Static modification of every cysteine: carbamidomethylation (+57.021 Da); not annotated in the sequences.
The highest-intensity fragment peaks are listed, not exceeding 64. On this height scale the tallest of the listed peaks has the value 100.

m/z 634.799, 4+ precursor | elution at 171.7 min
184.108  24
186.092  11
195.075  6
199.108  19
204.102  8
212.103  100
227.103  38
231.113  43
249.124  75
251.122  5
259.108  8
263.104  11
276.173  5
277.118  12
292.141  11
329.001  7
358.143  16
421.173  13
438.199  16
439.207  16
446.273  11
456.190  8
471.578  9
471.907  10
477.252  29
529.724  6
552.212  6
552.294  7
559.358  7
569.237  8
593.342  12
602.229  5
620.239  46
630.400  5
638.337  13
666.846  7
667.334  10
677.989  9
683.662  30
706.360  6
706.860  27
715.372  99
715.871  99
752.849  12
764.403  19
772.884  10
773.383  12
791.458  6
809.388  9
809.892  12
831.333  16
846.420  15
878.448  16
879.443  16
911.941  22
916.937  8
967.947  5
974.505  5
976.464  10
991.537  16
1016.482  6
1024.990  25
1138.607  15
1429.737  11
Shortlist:
- EFPNPEMFDPGHFLNGNGNFKK (confidence 99%)
Chemical formula: C116H162N30O33S; Calculated mass: 2535.1641 Da; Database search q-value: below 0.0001; From protein: Cytochrome P450 2C29 (Cyp2c29, Q64458); Location: 400-421; Taxon: Mus musculus; Measured neutral mass: 2535.167 Da
Ions assigned: internal-PN-CO (184.108) | internal-PE-CO (199.108) | internal-PN (212.103) | internal-PE (227.103) | a2 (249.124) | b2-H2O (259.108) | internal-FD (263.104) | internal-FK (276.173) | b2 (277.118) | internal-PGH (292.141) | internal-PEM (358.143) | internal-PNPE (438.199) | internal-PGHF (439.207) | y13^3 (477.252) | internal-PGHFL (552.294) | internal-PNPEM (569.237) | y5 (593.342) | internal-PEMFD (620.239) | y11^2 (638.337) | y12^2 (666.846) | y18^3 (683.662) | y13-NH3^2 (706.860) | y13^2 (715.372) | y13^2 13C (715.871) | y7 (764.403) | y14^2 (772.884) | y14^2 13C (773.383) | y15^2 (846.420) | y8 (878.448) | y16^2 (911.941) | y17-NH3^2 (967.947) | y9-NH3 (974.505) | y17^2 (976.464) | y9 (991.537) | y18-NH3^2 (1016.482) | y18^2 (1024.990) | y10 (1138.607) | y13 (1429.737)

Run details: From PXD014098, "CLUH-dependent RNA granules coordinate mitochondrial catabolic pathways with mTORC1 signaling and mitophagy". The sample is from Mus musculus. The sample: material: primary hepatocytes; genotype: liver-specific Cluh knockout. Proteolysis was carried out with trypsin. Mass spectrometer Q Exactive, fragmentation HCD.